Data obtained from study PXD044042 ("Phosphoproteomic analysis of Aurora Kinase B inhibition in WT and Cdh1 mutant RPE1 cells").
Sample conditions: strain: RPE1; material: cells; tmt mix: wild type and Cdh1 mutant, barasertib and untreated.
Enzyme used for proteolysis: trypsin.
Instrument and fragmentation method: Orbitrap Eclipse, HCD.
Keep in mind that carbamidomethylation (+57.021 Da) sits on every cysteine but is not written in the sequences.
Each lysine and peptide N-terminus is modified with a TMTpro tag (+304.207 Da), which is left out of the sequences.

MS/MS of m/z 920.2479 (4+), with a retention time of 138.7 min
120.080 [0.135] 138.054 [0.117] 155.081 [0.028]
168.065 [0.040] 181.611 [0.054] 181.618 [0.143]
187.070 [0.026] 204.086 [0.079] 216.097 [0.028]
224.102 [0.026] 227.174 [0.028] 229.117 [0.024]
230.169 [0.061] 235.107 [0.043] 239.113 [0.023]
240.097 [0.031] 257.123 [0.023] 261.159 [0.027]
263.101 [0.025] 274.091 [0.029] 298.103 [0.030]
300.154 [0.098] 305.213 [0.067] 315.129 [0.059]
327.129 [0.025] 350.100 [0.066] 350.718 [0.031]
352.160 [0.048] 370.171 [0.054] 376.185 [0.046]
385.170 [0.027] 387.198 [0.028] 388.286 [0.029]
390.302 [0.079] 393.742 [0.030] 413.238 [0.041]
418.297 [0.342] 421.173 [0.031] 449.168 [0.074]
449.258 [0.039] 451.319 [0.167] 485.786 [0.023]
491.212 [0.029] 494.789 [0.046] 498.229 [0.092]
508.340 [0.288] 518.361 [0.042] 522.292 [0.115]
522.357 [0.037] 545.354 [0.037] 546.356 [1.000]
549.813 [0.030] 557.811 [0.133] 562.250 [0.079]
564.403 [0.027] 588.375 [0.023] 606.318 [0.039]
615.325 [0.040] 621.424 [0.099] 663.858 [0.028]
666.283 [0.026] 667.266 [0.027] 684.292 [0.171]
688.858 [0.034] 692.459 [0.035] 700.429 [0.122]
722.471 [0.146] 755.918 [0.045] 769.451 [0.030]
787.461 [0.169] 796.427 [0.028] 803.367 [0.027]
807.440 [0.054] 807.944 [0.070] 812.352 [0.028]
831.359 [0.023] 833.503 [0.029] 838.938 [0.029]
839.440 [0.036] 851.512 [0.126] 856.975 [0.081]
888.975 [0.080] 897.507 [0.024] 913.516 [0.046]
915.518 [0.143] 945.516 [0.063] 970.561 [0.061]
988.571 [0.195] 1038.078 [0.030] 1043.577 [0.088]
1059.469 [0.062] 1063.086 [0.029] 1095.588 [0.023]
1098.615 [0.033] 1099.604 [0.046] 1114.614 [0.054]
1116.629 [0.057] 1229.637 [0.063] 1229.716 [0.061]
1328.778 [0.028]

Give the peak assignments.
451.32 is y1 +K | 508.34 is y2 +G | 621.42 is y3 +I | 722.47 is y4 +T | 851.51 is y5 +E | 988.57 is y6 +H | 494.79 is y6++ | 1116.63 is y7 +Q | 1229.72 is y8 +I | 1328.78 is y9 +V | 839.44 is y12++ +SM(ox)D | 888.98 is y13++ +V | 945.52 is y14++ +I | 418.30 is b1 +I | 546.36 is b2 +Q | 700.43 is b4 +PG | 787.46 is b5 +S | 915.52 is b6 +Q | 1043.58 is b7 +Q | 1114.61 is b8 +A | 1229.64 is b9 +D | 833.50 is y5-H2O | 970.56 is y6-H2O | 485.79 is y6-H2O++ | 1098.62 is y7-H2O | 1099.60 is y7-NH3 | 549.81 is y7-H2O++ | 807.44 is y12-CH4SO++ | 856.98 is y13-CH4SO++ | 913.52 is y14-CH4SO++ | 769.45 is b5-H2O | 897.51 is b6-H2O | 390.30 is a1 | 518.36 is a2 | 155.08 is int(PG) | 187.07 is int(AD) | 216.10 is int(SQ) | 227.17 is int(LI) | 229.12 is int(LD) | 235.11 is int(DF-CO) | 257.12 is int(QQ) | 261.16 is int(FL) | 263.10 is int(DF) | 300.15 is int(LDA) | 315.13 is int(QAD) | 350.10 is int(SM(ox)D) | 370.17 is int(QPGS) | 376.19 is int(DFL) | 413.24 is int(LDAL) | 449.17 is int(VSM(ox)D) | 491.21 is int(DFLD) | 498.23 is int(PGSQQ) | 120.08 is imm. F | 305.21 is whole tag | 807.94 is y12-CH4SO++ iso1

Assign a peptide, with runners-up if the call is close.
IQPGSQQADFLDALIVSM(ox)DVIQHETIGK
ID confidence: 99%